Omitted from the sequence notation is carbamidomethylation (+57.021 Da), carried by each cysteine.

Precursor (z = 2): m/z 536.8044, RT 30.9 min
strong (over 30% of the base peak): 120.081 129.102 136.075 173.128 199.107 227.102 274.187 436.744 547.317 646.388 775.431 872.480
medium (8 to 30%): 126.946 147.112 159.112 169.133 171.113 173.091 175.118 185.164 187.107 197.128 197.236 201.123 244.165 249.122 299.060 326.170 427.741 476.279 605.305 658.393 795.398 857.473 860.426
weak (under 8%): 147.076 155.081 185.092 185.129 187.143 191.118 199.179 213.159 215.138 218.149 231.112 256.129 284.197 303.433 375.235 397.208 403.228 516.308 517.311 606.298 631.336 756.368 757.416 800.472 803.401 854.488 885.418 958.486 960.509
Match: SIPEVATLSR [secure]
Elemental formula: C46H81N13O16
Calculated mass: 1071.5924 Da
Error: +1.7 ppm
Intensity explained: 58%
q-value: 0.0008
Order taken from the database: S1-I2, L8-S9
Identified fragments: y1 175.118, y3 375.235, y4 476.279, y5 547.317, y6 646.388, y7 775.431, y8 872.480, y8(2+) 436.744, b2 201.123, y7-H2O 757.416, y8-H2O(2+) 427.741, a2 173.128, int AT-H2O 155.081, int VA 171.113, int AT 173.091, int TL-CO 187.143, int TL-H2O 197.128, int PE-CO 199.107, int TL 215.138, int PE 227.102, int PEV 326.170, int PEVA 397.208

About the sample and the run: Peptides were generated by digestion with trypsin. The fragments were produced by HCD.